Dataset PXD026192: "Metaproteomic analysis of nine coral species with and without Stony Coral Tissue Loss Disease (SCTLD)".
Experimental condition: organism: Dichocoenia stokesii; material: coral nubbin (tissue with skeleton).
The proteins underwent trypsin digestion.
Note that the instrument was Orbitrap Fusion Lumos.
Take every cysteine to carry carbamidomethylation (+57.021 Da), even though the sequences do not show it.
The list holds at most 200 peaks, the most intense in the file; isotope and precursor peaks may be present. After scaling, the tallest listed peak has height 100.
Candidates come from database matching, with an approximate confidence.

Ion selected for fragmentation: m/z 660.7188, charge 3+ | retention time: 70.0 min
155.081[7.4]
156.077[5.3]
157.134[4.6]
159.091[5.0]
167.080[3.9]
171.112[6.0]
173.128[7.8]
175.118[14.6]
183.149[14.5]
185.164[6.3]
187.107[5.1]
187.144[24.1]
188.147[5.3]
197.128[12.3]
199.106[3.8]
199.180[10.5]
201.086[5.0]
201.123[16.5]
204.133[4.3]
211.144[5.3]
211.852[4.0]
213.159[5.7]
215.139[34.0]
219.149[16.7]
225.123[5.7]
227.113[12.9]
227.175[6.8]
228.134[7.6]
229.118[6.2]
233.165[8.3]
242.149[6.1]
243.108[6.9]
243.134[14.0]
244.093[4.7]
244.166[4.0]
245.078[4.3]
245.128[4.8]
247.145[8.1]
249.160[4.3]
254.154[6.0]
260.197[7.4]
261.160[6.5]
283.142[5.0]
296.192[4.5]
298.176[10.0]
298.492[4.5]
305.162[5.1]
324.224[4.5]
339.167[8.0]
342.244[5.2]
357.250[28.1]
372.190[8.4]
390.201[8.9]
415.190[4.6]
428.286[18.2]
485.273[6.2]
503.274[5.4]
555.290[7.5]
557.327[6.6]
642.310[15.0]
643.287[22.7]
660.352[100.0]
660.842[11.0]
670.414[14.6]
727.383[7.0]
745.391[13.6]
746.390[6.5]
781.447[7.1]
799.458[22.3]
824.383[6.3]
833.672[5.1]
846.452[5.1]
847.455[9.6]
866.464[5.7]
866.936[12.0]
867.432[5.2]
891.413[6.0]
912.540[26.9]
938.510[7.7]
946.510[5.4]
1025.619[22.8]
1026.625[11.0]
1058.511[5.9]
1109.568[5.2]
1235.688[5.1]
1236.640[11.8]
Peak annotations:
260.197: y2
357.250: y3
428.286: y4
557.327: y5
670.414: y6
799.458: y7
912.540: y8
1025.619: y9
243.134: b2
390.201: b3
745.391: b6
781.447: y7-H2O
225.123: b2-H2O
372.190: b3-H2O
485.273: b4-H2O
727.383: b6-H2O
215.139: a2
746.390: b6 13C
1026.625: y9 13C
Possible peptides: {"EIFLNQPILLELEAPLK": "99%"}
PTMs: none; Molecular formula: C94H154N20O26; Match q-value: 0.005; Residues the ladder does not order: E1-I2, L4-Q6, P7-I8, L16-K17